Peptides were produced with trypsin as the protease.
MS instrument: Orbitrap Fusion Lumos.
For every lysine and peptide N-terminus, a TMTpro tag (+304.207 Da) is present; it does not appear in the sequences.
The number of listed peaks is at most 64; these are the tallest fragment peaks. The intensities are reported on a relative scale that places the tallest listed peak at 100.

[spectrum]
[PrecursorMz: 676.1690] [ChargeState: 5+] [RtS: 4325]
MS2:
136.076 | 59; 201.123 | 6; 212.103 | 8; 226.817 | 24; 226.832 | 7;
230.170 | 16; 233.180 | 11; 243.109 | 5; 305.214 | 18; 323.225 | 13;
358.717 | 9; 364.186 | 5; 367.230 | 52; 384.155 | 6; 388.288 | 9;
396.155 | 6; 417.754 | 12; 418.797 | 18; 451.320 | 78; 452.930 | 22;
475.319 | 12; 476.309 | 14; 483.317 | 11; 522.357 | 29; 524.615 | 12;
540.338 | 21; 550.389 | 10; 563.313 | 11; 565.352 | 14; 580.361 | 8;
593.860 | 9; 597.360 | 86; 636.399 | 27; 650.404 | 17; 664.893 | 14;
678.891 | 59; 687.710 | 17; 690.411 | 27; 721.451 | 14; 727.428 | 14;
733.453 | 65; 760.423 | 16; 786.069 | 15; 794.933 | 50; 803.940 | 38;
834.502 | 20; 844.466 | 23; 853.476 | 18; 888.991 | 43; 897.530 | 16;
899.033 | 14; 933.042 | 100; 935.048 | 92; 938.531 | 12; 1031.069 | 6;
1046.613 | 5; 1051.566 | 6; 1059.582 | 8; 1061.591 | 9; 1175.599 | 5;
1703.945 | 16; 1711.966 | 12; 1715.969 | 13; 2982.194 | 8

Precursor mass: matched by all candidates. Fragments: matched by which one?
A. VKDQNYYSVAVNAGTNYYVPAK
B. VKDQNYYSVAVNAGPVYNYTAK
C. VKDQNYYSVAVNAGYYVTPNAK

C - VKDQNYYSVAVNAGYYVTPNAK. Matching b and y ions: 14 for A, 14 for B and 19 for C.

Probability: 0.90
Peak assignments: 597.360 (b5 2+) | 451.320 (y1) | 733.453 (y4) | 136.076 (immonium Y) | 678.891 (b6 2+) | 367.230 (y4 2+) | 794.933 (b8-H2O 2+) | 888.991 (b10 2+) | 803.940 (b8 2+) | 522.357 (y2) | 636.399 (y3) | 844.466 (b9-H2O 2+) | 540.338 (b4 2+) | 834.502 (y5) | 418.797 (b2 2+) | 853.476 (b9 2+) | 305.214 (intact tag) | 760.423 (b7 2+) | 476.309 (b3 2+) | 938.531 (b11 2+) | 417.754 (y5 2+) | 358.717 (y4-NH3 2+) | 212.103 (internal PN) | 1059.582 (b14 2+) | 384.155 (internal GYY) | 1031.069 (b13 2+) | 201.123 (internal VT) | 243.109 (internal QN) | 364.186 (internal YVT)